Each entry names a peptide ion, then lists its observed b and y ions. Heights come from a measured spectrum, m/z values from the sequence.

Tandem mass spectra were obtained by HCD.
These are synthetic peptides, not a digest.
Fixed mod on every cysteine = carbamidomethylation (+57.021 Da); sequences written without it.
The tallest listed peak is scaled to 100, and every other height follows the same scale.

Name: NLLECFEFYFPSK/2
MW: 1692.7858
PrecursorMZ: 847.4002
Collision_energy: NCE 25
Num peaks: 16
147.113 9 y1
228.134 72 b2
234.145 9 y2
331.198 100 y3
341.218 71 b3
470.261 14 b4
478.266 46 y4
612.773 16 y9++
641.329 13 y5
733.837 9 y11++
788.398 24 y6
917.440 19 y7
1064.509 23 y8
1224.539 39 y9
1353.582 60 y10
1466.666 27 y11

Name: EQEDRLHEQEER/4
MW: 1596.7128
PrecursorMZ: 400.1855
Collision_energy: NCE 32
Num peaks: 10
175.119 100 y1
304.162 80 y2
366.188 11 y8+++
404.530 41 y9+++
414.186 36 y6++
433.204 58 y3
447.544 35 y10+++
561.263 66 y4
606.292 7 y9++
690.305 64 y5

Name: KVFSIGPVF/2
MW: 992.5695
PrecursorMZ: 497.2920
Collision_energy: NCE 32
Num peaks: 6
166.086 100 y1
362.207 12 y3
419.229 13 y4
575.355 13 b5
632.377 97 b6
828.498 36 b8

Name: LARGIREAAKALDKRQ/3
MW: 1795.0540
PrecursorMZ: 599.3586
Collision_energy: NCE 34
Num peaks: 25
147.076 11 y1
185.128 1 b2
303.178 2 y2
334.222 3 b6++
341.230 2 b3
365.714 1 y6++
398.251 1 b4
398.743 3 b7++
429.761 1 y7++
431.272 63 y3
434.262 2 b8++
469.780 1 b9++
533.828 3 b10++
546.299 2 y4
569.346 2 b11++
625.888 2 b12++
659.383 3 y5
683.402 100 b13++
728.423 3 y13++
730.421 6 y6
747.449 4 b14++
796.479 1 b7
858.516 1 y7
938.553 2 b9
1000.590 1 y9

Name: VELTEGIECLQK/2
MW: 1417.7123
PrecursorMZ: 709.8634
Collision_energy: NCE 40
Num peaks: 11
147.113 47 y1
229.118 100 b2
275.171 15 y2
342.202 6 b3
388.255 15 y3
548.286 25 y4
677.329 21 y5
790.413 5 y6
847.434 21 y7
976.477 7 y8
1077.525 10 y9